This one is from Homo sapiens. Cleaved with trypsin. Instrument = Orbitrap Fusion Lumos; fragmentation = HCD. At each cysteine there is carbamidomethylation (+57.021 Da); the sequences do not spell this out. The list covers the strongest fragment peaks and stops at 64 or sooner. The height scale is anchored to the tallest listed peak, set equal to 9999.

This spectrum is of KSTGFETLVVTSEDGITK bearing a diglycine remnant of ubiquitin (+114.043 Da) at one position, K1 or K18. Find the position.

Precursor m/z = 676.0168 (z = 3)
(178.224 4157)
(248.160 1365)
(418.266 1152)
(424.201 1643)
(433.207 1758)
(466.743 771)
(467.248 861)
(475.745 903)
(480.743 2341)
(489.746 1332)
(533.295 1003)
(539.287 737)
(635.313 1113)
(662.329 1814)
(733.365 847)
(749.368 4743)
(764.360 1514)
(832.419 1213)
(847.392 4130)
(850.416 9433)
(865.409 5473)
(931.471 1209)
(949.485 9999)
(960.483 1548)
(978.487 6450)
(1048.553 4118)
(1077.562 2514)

On the basis of y8 at 850.416, b7 at 865.409 and b8 at 978.487, the site that fits is K1, not K18. The modification sits at K1, so the peptide is K(gg)STGFETLVVTSEDGITK.

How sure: confident
Peak assignments:
mz,ion
248.16,y2
418.27,y4
424.20,b7-H2O 2+
433.21,b7 2+
480.74,b8-H2O 2+
489.75,b8 2+
533.30,y5
539.29,b9 2+
635.31,b5
662.33,y6
749.37,y7
764.36,b6
847.39,b7-H2O
850.42,y8
865.41,b7
931.47,y9-H2O
949.49,y9
960.48,b8-H2O
978.49,b8
1048.55,y10
1077.56,b9